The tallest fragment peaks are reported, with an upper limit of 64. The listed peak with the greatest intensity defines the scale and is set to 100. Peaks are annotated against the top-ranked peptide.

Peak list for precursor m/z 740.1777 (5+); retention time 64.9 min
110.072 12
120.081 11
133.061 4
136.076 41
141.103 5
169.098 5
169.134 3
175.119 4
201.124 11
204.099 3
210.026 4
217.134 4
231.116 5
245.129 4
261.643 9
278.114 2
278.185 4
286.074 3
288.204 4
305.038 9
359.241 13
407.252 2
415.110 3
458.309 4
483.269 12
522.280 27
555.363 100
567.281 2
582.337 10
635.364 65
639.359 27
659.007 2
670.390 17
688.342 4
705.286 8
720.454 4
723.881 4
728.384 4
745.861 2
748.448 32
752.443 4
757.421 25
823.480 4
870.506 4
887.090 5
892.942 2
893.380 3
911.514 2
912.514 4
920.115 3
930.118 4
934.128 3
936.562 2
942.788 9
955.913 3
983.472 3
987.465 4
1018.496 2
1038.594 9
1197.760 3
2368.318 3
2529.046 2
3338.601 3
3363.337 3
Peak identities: 175.119 y1+; 359.241 y3+; 458.309 y4+; 555.363 y5+; 278.185 y5++; 670.390 y6+; 757.421 y7+; 870.506 y8+; 1038.594 y10+; 983.472 y26+++; 407.252 b3+; 522.280 b4+; 261.643 b4++; 635.364 b5+; 748.448 b6+; 911.514 b7+; 942.788 b24+++; 720.454 a6+; 141.103 internal PA-CO; 169.098 internal PA; 201.124 internal LS; 278.114 internal YN; 110.072 imm H; 120.081 imm F; 136.076 imm Y; 912.514 b7+ isotope
Peptide call: RHLDLIYNFGC[Carbamidomethyl]HLTDDYRPGVDPALSDPVLAR isolated at M+1
Reliability: highly likely, 90%
PTMs: carbamidomethylation on C11
Chemical formula: C164H251N47O49S
Calculated mass: 3694.8314 Da
Explained intensity: 71%
Bond coverage: 13 of 31
From protein: Death domain-associated protein 6 (DAXX, Q9UER7)
Position in protein: 328-359

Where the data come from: This one is from Homo sapiens. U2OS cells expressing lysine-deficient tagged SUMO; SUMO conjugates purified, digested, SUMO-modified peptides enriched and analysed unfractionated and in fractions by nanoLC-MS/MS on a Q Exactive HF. The sample: strain: U2OS; material: cells; method: Q Exactive HF; fraction: F3. The enzyme used for digestion was trypsin. Fragmentation: HCD.